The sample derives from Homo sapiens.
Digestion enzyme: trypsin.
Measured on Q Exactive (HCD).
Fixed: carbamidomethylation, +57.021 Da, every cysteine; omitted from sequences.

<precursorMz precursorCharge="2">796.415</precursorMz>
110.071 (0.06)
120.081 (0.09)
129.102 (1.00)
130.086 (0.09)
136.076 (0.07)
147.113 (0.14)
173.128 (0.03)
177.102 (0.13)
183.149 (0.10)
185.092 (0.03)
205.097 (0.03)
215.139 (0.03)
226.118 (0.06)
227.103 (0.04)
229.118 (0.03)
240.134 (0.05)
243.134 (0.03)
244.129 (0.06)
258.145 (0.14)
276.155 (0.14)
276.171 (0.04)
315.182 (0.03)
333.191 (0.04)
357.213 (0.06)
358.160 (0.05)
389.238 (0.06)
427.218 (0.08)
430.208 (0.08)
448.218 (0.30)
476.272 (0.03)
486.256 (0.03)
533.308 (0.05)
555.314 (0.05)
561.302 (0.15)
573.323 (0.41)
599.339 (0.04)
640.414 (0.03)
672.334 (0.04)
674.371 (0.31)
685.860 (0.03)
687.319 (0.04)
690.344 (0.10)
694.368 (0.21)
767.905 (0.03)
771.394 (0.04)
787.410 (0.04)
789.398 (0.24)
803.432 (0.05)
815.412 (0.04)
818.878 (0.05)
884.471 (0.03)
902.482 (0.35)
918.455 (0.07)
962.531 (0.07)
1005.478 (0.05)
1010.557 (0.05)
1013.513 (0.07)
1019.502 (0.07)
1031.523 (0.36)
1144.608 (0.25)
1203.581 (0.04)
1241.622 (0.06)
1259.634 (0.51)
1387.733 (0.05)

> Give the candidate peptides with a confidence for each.
1) GFKDLELDTPSIEK 0.99

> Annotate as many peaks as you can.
[(147.113, "y1 +K"), (276.155, "y2 +E"), (389.238, "y3 +I"), (476.272, "y4 +S"), (573.323, "y5 +P"), (674.371, "y6 +T"), (789.398, "y7 +D"), (902.482, "y8 +L"), (1031.523, "y9 +E"), (1144.608, "y10 +L"), (1259.634, "y11 +D"), (1387.733, "y12 +K"), (694.368, "y12^2"), (767.905, "y13^2 +F"), (205.097, "b2 +GF"), (333.191, "b3 +K"), (448.218, "b4 +D"), (561.302, "b5 +L"), (690.344, "b6 +E"), (803.432, "b7 +L"), (918.455, "b8 +D"), (1019.502, "b9 +T"), (1203.581, "b11 +PS"), (129.102, "y1-18"), (130.086, "y1-17"), (258.145, "y2-18"), (555.314, "y5-18"), (771.394, "y7-18"), (884.471, "y8-18"), (1013.513, "y9-18"), (1241.622, "y11-18"), (685.860, "y12-17^2"), (315.182, "b3-18"), (430.208, "b4-18"), (672.334, "b6-18"), (177.102, "a2"), (533.308, "a5"), (787.410, "precursor-18^2"), (185.092, "internal PS"), (215.139, "internal LE-28"), (229.118, "internal DL"), (243.134, "internal LE"), (244.129, "internal KD"), (276.171, "internal FK"), (357.213, "internal KDL"), (358.160, "internal DLE"), (427.218, "internal LDTP"), (486.256, "internal KDLE"), (120.081, "imm F")]

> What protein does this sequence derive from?
Ryanodine receptor 2 (RYR2, Q92736), residues 2906 to 2919.

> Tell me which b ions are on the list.
b2, b3, b4, b5, b6, b7, b8, b9 and b11.

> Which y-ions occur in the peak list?
y1, y2, y3, y4, y5, y6, y7, y8, y9, y10, y11, y12 and y13.

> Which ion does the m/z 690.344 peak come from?
m/z: 690.344 | Ion: b6 | Description: the first 6 residues (GFKDLE), charge 1+